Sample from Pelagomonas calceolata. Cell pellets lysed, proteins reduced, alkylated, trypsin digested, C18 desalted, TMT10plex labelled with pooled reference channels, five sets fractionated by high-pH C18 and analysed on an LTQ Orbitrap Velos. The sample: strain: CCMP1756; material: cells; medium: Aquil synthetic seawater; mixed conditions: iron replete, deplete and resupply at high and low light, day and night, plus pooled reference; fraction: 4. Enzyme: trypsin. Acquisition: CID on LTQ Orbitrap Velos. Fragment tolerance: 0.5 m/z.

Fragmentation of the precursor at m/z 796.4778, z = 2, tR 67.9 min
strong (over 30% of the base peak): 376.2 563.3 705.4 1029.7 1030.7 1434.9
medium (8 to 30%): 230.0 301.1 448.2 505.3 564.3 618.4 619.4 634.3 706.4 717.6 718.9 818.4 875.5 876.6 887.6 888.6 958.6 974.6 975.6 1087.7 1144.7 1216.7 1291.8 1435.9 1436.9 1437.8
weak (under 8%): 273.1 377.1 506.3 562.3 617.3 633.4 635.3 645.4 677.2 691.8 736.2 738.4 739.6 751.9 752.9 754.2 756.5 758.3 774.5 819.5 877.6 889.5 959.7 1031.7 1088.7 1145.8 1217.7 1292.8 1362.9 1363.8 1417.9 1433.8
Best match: [TMT6plex]-AFDAALGVLEK[TMT6plex]
Posterior probability: 99%
Elemental formula: C68[13C]8H124N14[15N]2O20 | Calculated monoisotopic mass: 1590.9387 Da | Error: +1.5 ppm | Intensity explained: 78% | From protein: Uncharacterized protein (PECAL_5P23020, A0A8J2X6D5) | Protein positions: 147-157 | Stretches of unproven order: none
Ion assignments:
- 301.1: b1
- 376.2: y1
- 377.1: y1 isotope
- 448.2: b2
- 505.3: y2
- 506.3: y2 isotope
- 563.3: b3
- 564.3: b3 isotope
- 617.3: b4-NH3
- 618.4: y3
- 619.4: y3 isotope
- 634.3: b4
- 635.3: b4 isotope
- 705.4: b5
- 706.4: b5 isotope
- 717.6: y4
- 756.5: y5-H2O
- 774.5: y5
- 818.4: b6
- 819.5: b6 isotope
- 875.5: b7
- 876.6: b7 isotope
- 887.6: y6
- 888.6: y6 isotope
- 958.6: y7
- 959.7: y7 isotope
- 974.6: b8
- 975.6: b8 isotope
- 1029.7: y8
- 1030.7: y8 isotope
- 1087.7: b9
- 1088.7: b9 isotope
- 1144.7: y9
- 1145.8: y9 isotope
- 1216.7: b10
- 1217.7: b10 isotope
- 1291.8: y10
- 1292.8: y10 isotope